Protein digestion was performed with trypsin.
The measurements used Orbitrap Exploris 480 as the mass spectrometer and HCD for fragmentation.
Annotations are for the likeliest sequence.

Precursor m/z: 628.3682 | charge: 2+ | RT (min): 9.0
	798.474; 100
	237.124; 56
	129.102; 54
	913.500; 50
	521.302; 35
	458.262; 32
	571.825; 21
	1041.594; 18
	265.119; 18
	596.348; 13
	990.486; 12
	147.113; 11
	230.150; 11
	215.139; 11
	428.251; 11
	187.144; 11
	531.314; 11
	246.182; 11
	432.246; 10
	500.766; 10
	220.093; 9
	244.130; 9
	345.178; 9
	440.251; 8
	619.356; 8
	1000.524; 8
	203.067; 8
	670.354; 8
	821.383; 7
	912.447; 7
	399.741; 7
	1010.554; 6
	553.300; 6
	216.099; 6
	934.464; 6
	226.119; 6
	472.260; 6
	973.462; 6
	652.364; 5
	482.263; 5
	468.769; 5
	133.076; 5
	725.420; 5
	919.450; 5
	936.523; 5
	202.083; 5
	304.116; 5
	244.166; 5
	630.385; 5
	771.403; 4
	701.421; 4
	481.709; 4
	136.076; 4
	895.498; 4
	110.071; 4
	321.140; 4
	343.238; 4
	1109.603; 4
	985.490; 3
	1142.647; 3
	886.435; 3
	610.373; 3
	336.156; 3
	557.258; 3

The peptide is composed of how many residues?
12 amino acid residues.

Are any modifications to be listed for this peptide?
Modifications to report: none.

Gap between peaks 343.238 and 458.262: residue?
Observed difference: 115.024. Matching residue: aspartate (D). Residue mass: 115.027.

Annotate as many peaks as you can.
y1 +K = 147.113; y2 +V = 246.182; y4 +GE = 432.246; y5 +V = 531.314; y6 +V = 630.385; y7 +A = 701.421; y8 +P = 798.474; y8²⁺ = 399.741; y9 +D = 913.500; y10 +K = 1041.594; y10²⁺ = 521.302; y11 +T = 1142.647; y11²⁺ = 571.825; b2 +LT = 215.139; b3 +K = 343.238; b4 +D = 458.262; b7 +PAV = 725.420; b10 +VGE = 1010.554; y1-H2O = 129.102; y9-H2O = 895.498; b4-H2O = 440.251; a2 = 187.144; prec-H2O²⁺ = 619.356; internal-TK = 230.150; internal-KD = 244.130; internal-TKD = 345.178; internal-PAVVGE = 553.300

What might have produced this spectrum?
LTKDPAVVGEVK - almost certain, 99%